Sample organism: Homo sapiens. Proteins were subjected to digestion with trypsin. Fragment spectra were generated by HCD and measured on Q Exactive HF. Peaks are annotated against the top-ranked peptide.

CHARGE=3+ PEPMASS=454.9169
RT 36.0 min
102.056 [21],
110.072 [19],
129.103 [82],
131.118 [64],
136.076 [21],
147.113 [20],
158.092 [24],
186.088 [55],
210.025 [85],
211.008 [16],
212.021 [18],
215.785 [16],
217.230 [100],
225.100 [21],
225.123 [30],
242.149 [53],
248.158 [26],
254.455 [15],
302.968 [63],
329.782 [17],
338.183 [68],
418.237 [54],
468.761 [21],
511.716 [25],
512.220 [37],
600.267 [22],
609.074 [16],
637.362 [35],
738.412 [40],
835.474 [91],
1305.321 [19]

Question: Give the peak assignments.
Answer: 147.113 y1 | 248.158 y2 | 637.362 y5 | 738.412 y6 | 835.474 y7 | 418.237 y7++ | 468.761 y8++ | 242.149 b2 | 129.103 y1-H2O | 225.123 b2-NH3 | 338.183 b3-H2O

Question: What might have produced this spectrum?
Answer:
  LQNATPTNFKTK | 99%